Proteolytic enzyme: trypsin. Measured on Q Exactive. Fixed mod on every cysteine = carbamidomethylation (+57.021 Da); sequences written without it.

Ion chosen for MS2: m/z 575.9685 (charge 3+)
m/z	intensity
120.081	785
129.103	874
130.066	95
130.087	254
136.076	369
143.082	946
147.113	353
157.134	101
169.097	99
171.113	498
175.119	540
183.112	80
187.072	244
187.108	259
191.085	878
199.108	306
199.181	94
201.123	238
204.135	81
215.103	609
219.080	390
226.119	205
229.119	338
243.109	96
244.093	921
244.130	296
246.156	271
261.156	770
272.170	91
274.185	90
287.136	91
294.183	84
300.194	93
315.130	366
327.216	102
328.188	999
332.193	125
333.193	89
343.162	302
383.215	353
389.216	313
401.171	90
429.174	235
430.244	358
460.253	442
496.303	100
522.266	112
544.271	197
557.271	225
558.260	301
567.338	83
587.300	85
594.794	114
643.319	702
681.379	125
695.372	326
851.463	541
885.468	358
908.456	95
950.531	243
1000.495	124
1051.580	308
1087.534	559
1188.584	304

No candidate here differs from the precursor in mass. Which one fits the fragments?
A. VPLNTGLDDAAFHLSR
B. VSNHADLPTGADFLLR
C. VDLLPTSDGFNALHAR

Pick C, VDLLPTSDGFNALHAR. Matched b and y ions per candidate: 1 for A, 3 for B and 15 for C.

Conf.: very strong, 99%
What each peak is: 175.119 y1; 246.156 y2; 383.215 y3; 496.303 y4; 567.338 y5; 681.379 y6; 885.468 y8; 1000.495 y9; 1087.534 y10; 544.271 y10++; 1188.584 y11; 594.794 y11++; 643.319 y12++; 215.103 b2; 328.188 b3; 187.108 a2; 300.194 a3; 401.171 PTSD internal; 120.081 imm. F